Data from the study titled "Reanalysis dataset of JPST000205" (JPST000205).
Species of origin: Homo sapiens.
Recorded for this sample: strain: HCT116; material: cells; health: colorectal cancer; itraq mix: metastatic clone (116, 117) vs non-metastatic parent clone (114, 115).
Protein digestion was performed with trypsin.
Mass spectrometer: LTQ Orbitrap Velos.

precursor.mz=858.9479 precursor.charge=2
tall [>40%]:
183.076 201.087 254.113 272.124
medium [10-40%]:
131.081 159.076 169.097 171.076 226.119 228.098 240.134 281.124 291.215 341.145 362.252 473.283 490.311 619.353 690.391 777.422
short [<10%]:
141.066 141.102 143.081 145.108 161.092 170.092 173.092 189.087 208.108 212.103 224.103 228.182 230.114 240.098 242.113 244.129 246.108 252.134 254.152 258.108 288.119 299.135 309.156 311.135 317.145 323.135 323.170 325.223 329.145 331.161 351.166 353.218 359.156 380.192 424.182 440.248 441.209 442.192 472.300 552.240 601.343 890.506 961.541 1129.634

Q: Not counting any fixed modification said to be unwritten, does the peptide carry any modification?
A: Yes. Present: acetylation on the N-terminus and an iTRAQ 4-plex tag on K16.

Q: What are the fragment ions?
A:
131.081	int SA-CO
141.066	int SA-H2O
141.102	int PA-CO
143.081	int AA
145.108	whole tag
159.076	int SA
161.092	int ST-CO
169.097	int PA
171.076	int ST-H2O
173.092	a2
183.076	b2-H2O
189.087	int ST
201.087	b2
212.103	int TQ-H2O
226.119	int QP
228.098	int SAS-H2O
230.114	int TQ
240.098	int EQ-H2O
240.134	int PAA
244.129	a3
246.108	int SAS
254.113	b3-H2O
258.108	int EQ
272.124	b3
288.119	int SAE
291.215	y1
299.135	int STQ-H2O
311.135	int AEQ-H2O
317.145	int STQ
329.145	int AEQ
331.161	a4
341.145	b4-H2O
353.218	int PAAL
359.156	b4
362.252	y2
440.248	int PAALS
442.192	b5-H2O
472.300	y3-H2O
473.283	y3-NH3
490.311	y3
601.343	y4-H2O
619.353	y4
690.391	y5
777.422	y6
890.506	y7
961.541	y8
1129.634	y10

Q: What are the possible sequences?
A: (ac)-ASASTQPAALSAEQAK(itraq4) (99%)

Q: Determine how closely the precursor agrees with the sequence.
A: The m/z calculates to 858.9479, so the error is 0.0 ppm.

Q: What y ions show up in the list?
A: y1, y2, y3, y4, y5, y6, y7, y8 and y10.